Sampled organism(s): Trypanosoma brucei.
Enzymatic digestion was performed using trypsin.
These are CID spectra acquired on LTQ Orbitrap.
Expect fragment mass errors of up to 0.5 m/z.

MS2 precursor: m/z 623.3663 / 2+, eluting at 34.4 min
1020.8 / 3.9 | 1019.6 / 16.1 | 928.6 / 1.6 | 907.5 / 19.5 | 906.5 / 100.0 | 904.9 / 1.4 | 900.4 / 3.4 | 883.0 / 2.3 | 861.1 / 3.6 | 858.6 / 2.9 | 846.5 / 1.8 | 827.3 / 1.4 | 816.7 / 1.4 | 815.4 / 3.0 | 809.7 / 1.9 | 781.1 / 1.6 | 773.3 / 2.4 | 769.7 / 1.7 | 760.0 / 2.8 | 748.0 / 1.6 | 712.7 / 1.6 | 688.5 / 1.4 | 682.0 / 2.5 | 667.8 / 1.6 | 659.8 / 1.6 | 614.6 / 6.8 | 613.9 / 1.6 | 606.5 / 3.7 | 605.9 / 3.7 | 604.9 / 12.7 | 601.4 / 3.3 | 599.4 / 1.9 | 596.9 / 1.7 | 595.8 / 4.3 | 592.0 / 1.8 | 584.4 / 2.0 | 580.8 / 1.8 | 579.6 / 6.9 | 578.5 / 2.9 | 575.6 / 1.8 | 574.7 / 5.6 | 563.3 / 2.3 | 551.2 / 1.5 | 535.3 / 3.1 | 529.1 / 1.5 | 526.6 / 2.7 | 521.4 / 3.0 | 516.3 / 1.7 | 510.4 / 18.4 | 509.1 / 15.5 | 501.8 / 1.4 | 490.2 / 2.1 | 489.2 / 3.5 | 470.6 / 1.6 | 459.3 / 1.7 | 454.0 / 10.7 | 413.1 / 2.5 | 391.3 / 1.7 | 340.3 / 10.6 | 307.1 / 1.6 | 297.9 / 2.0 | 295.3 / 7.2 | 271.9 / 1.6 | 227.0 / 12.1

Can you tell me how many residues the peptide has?
Number of residues: 11.

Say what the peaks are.
906.5: y(8), 454.0: y(8)++, 1019.6: y(9), 510.4: y(9)++, 227.0: b(2), 340.3: b(3), 614.6: precursor-H2O++, 907.5: y(8) isotope, 1020.8: y(9) isotope

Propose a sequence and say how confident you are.
* LLIPAYAISER [95%]

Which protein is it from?
Generic methyltransferase (Tb03.48K5.700, Q582P2), residues 579 to 589.